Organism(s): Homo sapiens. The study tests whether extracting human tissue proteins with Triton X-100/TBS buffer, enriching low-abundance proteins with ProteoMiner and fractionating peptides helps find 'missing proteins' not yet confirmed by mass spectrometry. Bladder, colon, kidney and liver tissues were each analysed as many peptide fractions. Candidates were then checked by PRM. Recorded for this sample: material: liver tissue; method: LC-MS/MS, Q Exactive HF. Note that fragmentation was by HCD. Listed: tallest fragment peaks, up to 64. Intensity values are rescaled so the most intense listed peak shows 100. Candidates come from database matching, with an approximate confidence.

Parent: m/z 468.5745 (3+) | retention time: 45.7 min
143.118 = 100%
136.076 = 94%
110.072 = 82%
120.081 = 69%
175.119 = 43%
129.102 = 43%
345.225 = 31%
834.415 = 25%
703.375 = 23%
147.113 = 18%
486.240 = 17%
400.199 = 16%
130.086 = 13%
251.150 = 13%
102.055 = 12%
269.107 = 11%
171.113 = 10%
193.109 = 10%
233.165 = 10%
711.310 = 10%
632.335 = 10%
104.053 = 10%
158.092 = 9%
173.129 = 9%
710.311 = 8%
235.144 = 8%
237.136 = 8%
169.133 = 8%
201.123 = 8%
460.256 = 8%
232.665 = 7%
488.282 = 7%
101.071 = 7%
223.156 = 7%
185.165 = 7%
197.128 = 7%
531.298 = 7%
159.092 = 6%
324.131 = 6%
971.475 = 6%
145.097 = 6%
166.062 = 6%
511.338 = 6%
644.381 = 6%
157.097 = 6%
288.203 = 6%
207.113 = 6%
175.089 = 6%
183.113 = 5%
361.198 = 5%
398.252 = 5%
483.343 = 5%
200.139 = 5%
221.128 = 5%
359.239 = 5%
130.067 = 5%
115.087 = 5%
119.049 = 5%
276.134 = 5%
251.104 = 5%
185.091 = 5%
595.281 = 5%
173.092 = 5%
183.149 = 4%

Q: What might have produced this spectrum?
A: GLYVHMATADGLR [99%]

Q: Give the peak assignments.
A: immonium M (104.053), immonium H (110.072), immonium Y (136.076), a2 (143.118), AT-CO internal (145.097), y1-NH3 (158.092), b2 (171.113), AT internal (173.092), y1 (175.119), VH internal (237.136), HM internal (269.107), y2 (288.203), y3 (345.225), YVH internal (400.199), y4 (460.256), y9^2 (486.240), y6 (632.335), y7 (703.375), y8 (834.415), y9 (971.475)

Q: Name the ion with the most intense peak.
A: m/z 143.118 is a2: the first 2 residues (GL), charge 1+, minus CO.

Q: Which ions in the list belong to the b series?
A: b2.

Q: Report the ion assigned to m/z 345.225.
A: The ion observed at m/z 345.225 is y3. It represents the last 3 residues (GLR), charge 1+.

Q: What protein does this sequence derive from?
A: Neutral alpha-glucosidase AB (GANAB, Q14697), residues 576 to 588.